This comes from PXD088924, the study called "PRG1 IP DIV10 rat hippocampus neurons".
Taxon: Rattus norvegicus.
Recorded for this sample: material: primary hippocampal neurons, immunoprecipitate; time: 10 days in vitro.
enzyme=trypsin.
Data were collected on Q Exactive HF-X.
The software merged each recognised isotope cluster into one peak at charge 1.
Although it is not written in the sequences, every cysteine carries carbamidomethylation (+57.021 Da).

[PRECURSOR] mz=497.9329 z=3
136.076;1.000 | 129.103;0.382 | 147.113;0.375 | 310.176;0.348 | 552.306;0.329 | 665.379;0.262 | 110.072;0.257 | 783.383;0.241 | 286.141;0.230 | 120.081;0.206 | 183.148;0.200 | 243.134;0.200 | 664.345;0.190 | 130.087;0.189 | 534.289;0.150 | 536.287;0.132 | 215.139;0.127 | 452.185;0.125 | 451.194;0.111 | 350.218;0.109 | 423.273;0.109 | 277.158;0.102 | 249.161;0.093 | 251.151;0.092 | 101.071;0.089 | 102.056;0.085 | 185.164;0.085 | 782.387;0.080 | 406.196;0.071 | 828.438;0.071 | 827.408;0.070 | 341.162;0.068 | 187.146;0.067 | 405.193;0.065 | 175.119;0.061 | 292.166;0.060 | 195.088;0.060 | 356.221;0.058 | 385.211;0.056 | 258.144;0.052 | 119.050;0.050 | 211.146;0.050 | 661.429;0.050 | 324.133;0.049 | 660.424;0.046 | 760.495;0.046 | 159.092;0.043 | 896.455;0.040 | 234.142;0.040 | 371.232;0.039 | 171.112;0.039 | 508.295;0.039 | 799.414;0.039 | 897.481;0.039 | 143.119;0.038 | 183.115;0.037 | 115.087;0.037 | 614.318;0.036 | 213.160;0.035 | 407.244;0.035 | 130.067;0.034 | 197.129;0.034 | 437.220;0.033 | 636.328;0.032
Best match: VLHGEQYLELYK [0.99]
Calculated monoisotopic mass: 1490.7769 Da; Precursor error: -0.0 ppm; Bond coverage: 9 of 11; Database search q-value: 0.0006; Measured neutral mass: 1490.777 Da; Order not shown by the fragments: V1-L2, E9-L10
Peak annotations:
mz,ion
147.11,y1
310.18,y2
552.31,y4
665.38,y5
828.44,y6
213.16,b2
350.22,b3
407.24,b4
536.29,b5
664.35,b6
827.41,b7
129.10,y1-H2O
130.09,y1-NH3
292.17,y2-H2O
534.29,y4-H2O
405.19,b7-H2O++
185.16,a2
799.41,a7
195.09,HG internal
215.14,LE-CO internal
243.13,LE internal
251.15,LH internal
324.13,HGE internal
356.22,LEL internal
406.20,YLE internal
101.07,imm. Q
102.06,imm. E
110.07,imm. H
136.08,imm. Y